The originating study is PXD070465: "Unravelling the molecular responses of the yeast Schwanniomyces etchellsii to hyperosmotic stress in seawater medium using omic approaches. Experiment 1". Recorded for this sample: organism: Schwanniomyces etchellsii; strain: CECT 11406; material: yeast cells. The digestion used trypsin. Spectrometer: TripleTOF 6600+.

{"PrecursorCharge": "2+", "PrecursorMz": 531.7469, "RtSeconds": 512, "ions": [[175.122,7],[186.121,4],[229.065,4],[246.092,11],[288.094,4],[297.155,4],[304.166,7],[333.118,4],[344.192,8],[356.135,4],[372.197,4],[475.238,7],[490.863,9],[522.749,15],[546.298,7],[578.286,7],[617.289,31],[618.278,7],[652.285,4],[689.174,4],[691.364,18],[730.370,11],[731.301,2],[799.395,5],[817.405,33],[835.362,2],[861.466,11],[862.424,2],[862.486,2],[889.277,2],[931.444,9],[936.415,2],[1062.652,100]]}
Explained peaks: {"175.122": "y1", "304.166": "y2", "617.289": "y5", "730.370": "y6", "817.405": "y7", "931.444": "y8", "246.092": "b2", "333.118": "b3", "799.395": "y7-H2O", "229.065": "b2-NH3", "522.749": "parent-H2O 2+"}
Match: MNSLSPEER (0.99)
Modified residues: none
Elemental formula: C42H71N13O17S
Theoretical neutral mass: 1061.4812 Da
Share of listed intensity explained: 39%
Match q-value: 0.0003
Precursor neutral mass: 1061.479 Da